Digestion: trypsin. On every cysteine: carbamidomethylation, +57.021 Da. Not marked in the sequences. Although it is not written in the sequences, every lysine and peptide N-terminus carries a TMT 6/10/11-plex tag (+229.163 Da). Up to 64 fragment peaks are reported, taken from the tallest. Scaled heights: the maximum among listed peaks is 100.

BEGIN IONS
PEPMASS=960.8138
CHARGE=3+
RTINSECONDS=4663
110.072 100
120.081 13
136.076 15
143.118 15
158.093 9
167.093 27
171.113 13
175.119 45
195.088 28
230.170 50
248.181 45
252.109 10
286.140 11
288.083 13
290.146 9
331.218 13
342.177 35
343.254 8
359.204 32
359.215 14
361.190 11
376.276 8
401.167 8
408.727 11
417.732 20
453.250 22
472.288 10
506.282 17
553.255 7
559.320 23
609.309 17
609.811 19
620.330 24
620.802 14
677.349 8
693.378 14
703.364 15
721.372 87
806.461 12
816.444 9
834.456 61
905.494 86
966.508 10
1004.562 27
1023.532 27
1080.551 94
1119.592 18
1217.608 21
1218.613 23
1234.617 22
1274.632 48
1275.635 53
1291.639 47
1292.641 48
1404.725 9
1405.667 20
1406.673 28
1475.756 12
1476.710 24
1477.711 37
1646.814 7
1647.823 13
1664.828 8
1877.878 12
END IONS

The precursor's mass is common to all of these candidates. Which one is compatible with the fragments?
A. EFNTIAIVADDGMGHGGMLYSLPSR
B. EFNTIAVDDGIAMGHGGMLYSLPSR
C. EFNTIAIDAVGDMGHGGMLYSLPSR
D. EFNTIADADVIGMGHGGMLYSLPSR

B, sequence EFNTIAVDDGIAMGHGGMLYSLPSR. How many b and y ions does each candidate match? 18 for A, 25 for B, 18 for C and 18 for D.

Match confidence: 0.99
Assignments: 110.072 = immonium H, 120.081 = immonium F, 136.076 = immonium Y, 143.118 = AV-CO internal, 158.093 = y1-NH3, 167.093 = GH-CO internal, 171.113 = AV internal, 175.119 = y1, 195.088 = GH internal, 230.170 = intact tag, 252.109 = GHG internal, 286.140 = AVD internal, 288.083 = DDG internal, 331.218 = a1, 342.177 = y3-NH3, 359.204 = y3, 359.215 = b1, 401.167 = AVDD internal, 472.288 = y4, 506.282 = b2, 559.320 = y5, 609.309 = y11++, 609.811 = y11++ isotope, 620.330 = b3, 693.378 = a4, 703.364 = b4-H2O, 721.372 = b4, 806.461 = a5, 816.444 = b5-H2O, 834.456 = b5, 905.494 = b6, 966.508 = y8, 1004.562 = b7, 1023.532 = y9, 1080.551 = y10, 1119.592 = b8, 1217.608 = y11, 1218.613 = y11 isotope, 1234.617 = b9, 1274.632 = y12, 1275.635 = y12 isotope, 1291.639 = b10, 1292.641 = b10 isotope, 1404.725 = b11, 1405.667 = y13, 1406.673 = y13 isotope, 1475.756 = b12, 1476.710 = y14, 1477.711 = y14 isotope, 1646.814 = y16, 1647.823 = y16 isotope